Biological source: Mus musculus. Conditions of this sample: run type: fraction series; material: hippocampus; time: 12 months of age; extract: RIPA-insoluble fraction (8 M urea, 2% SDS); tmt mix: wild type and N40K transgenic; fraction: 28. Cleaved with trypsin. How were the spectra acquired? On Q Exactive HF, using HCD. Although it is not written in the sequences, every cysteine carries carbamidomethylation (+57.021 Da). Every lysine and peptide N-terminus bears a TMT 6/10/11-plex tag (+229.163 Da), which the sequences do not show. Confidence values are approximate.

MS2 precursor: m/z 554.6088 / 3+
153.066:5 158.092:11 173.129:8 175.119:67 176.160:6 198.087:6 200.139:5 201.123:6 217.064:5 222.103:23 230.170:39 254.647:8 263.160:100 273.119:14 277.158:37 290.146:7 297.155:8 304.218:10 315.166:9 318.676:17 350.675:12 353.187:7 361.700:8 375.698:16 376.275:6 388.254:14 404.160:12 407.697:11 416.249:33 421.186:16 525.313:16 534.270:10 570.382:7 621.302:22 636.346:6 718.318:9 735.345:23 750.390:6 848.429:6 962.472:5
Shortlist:
  WHM[+15.9949]NLNSLMDR - 99%
Modifications: oxidation on M3; Elemental formula: C68[13C]4H113N20[15N]O20S2; Theoretical neutral mass: 1660.8017 Da; Error: +1.7 ppm; Bonds covered: 10 of 10; Protein match: Endonuclease domain-containing 1 protein (Endod1, Q8C522); Protein positions: 174-184; Taxon: Mus musculus; Residues the ladder does not order: none
Fragment annotation: 158.092 (y(1)-NH3), 173.129 (internal SL-CO), 175.119 (y(1)), 201.123 (internal SL), 230.170 (tag ion), 273.119 (y(2)-NH3), 277.158 (b(2)²⁺), 290.146 (y(2)), 297.155 (internal LNS-H2O), 315.166 (internal LNS), 350.675 (b(3)²⁺), 388.254 (a(1)), 404.160 (y(3)-NH3), 407.697 (b(4)²⁺), 416.249 (b(1)), 421.186 (y(3)), 525.313 (a(2)), 534.270 (y(4)), 621.302 (y(5)), 636.346 (b(3)-CH4SO), 718.318 (y(6)-NH3), 735.345 (y(6)), 750.390 (b(4)-CH4SO), 848.429 (y(7)), 962.472 (y(8))